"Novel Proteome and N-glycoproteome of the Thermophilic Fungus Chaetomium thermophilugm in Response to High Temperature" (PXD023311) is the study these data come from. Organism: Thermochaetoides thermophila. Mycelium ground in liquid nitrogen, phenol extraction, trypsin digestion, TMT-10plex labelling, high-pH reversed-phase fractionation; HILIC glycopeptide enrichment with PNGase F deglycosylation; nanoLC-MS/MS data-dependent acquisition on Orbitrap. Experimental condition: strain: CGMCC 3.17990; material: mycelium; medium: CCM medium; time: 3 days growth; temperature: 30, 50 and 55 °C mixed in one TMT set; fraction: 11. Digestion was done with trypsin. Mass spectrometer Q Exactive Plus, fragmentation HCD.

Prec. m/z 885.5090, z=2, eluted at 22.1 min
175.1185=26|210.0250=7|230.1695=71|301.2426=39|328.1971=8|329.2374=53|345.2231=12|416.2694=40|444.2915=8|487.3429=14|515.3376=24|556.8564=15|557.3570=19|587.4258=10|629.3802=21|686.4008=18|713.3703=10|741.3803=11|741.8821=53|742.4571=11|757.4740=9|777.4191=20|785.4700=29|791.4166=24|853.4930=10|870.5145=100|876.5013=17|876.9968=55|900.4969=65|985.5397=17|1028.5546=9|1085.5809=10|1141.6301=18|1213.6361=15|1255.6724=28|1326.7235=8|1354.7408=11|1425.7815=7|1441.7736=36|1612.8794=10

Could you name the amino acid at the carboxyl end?
The residue is arginine (R).

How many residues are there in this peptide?
The peptide has 15 residues.

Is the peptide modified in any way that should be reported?
Yes. Present: a TMT 6/10/11-plex tag on the N-terminus.

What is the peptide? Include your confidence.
{"[TMT6plex]-VSVNGVDQGQLVGIR": "99%"}

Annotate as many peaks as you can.
m/z 175.1185: y1
m/z 230.1695: whole tag
m/z 301.2426: a1
m/z 328.1971: y3-NH3
m/z 329.2374: b1
m/z 345.2231: y3
m/z 416.2694: b2
m/z 444.2915: y4
m/z 487.3429: a3
m/z 515.3376: b3
m/z 629.3802: b4
m/z 686.4008: b5
m/z 742.4571: y7
m/z 757.4740: a6
m/z 785.4700: b6
m/z 853.4930: y8-NH3
m/z 870.5145: y8
m/z 876.5013: precursor-H2O^2+
m/z 876.9968: precursor-NH3^2+
m/z 900.4969: b7
m/z 985.5397: y9
m/z 1028.5546: b8
m/z 1085.5809: b9
m/z 1141.6301: y11
m/z 1213.6361: b10
m/z 1255.6724: y12
m/z 1326.7235: b11
m/z 1354.7408: y13
m/z 1425.7815: b12
m/z 1441.7736: y14

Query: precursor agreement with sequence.
Theoretical m/z 885.5072; mass error +2.0 ppm.

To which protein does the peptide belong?
lytic cellulose monooxygenase (C4-dehydrogenating) (CTHT_0000930, G0RYX6, Chaetomium thermophilum), residues 22 to 36.